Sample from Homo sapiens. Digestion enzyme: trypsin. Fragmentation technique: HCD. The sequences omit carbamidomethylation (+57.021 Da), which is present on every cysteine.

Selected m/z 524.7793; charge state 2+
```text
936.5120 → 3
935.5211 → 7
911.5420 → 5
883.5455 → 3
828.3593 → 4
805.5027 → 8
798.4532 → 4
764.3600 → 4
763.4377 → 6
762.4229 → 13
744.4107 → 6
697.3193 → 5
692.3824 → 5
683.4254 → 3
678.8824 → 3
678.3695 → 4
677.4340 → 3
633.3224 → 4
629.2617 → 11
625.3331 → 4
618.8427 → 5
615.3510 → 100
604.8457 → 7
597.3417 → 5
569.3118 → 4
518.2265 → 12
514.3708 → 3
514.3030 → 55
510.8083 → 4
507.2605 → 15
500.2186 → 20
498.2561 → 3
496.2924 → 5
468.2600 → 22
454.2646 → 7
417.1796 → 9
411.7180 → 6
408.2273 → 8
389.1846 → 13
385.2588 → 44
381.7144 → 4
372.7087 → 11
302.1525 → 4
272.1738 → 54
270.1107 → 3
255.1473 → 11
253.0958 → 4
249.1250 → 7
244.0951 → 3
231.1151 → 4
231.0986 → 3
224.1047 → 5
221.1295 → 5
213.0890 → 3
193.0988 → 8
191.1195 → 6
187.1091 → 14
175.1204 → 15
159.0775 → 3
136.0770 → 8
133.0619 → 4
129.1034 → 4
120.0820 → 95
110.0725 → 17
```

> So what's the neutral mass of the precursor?
Result 1047.544 Da; calc: (m/z − 1.00728) × 2.

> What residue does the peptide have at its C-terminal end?
That is arginine (R).

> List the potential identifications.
{"QSAFTELPR": "99%"}

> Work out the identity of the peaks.
- y1 +R, 175.12
- y2 +P, 272.17
- y3 +L, 385.26
- y4 +E, 514.30
- y5 +T, 615.35
- y6 +F, 762.42
- y6++, 381.71
- y2-NH3, 255.15
- y4-H2O, 496.29
- y5-H2O, 597.34
- y6-H2O, 744.41
- y6-H2O++, 372.71
- y7-H2O++, 408.23
- b3-NH3, 270.11
- b4-NH3, 417.18
- b5-NH3, 518.23
- int SA, 159.08
- int TE-H2O, 213.09
- int FT-CO, 221.13
- int TE, 231.10
- int FT-H2O, 231.12
- int FT, 249.13
- imm F, 120.08

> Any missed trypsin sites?
None.

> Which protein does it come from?
Zinc finger protein 488 (ZNF488, Q96MN9), residues 99 to 107.

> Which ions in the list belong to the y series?
y1, y2, y3, y4, y5 and y6.